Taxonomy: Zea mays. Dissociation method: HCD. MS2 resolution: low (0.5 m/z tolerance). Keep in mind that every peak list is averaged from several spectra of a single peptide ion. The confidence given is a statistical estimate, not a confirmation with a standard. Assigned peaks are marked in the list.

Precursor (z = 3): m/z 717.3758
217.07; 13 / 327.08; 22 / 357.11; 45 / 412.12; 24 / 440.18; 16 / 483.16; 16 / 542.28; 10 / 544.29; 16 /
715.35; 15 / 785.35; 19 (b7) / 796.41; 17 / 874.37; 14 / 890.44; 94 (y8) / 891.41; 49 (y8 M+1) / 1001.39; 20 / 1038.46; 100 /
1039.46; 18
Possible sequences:
  SVVQEIENTIFNAPNSLFK (60%)
  none of these (40%)